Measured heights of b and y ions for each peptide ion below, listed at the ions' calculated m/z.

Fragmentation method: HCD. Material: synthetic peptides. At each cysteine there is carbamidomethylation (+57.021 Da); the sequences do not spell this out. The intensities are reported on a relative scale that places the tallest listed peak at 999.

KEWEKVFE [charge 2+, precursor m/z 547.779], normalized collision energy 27
148.060, 214 y1
258.145, 143 b2
295.129, 999 y2
444.224, 214 b3
474.253, 642 b7(2+)
522.292, 214 y4
573.267, 143 b4
651.335, 357 y5
701.362, 285 b5
800.430, 856 b6
837.414, 856 y6
947.499, 214 b7
966.457, 571 y7

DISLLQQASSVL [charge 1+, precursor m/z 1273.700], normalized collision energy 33
229.118, 253 b2
231.170, 15 y2
316.150, 552 b3
429.234, 999 b4
542.318, 790 b5
604.330, 60 y6
670.377, 268 b6
732.389, 45 y7
798.436, 343 b7
869.473, 477 b8
956.505, 60 b9

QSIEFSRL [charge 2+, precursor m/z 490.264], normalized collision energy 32
132.102, 120 y1
216.098, 80 b2
288.203, 60 y2
329.182, 20 b3
375.235, 290 y3
424.717, 410 b7(2+)
522.303, 749 y4
651.346, 999 y5
764.430, 490 y6
848.426, 10 b7
851.462, 240 y7

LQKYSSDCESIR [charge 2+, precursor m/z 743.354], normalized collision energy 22
175.119, 50 y1
242.150, 490 b2
288.203, 10 y2
370.245, 170 b3
375.235, 50 y3
504.278, 10 y4
533.308, 220 b4
620.340, 60 b5
622.782, 999 y10(2+)
664.308, 160 y5
686.812, 160 y11(2+)
707.372, 30 b6
779.335, 50 y6
822.399, 110 b7
866.367, 140 y7
953.399, 410 y8
1111.472, 20 b9
1116.463, 549 y9
1244.558, 320 y10

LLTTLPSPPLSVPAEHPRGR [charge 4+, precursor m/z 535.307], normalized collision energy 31
130.085, 20 y3(3+)
175.119, 30 y1
227.175, 170 b2
232.140, 20 y2
307.167, 60 y8(3+)
311.680, 90 y5(2+)
328.223, 30 b3
411.720, 30 y7(2+)
429.271, 70 b4
439.246, 140 y12(3+)
460.246, 559 y8(2+)
471.597, 999 y13(3+)
485.294, 30 y4
509.781, 80 y9(2+)
532.958, 40 y15(3+)
542.355, 110 b5
553.297, 420 y10(2+)
609.839, 210 y11(2+)
622.353, 40 y5
658.365, 989 y12(2+)
706.891, 270 y13(2+)
726.440, 20 b7
750.408, 90 y14(2+)
751.396, 40 y6
798.934, 260 y15(2+)
919.486, 80 y8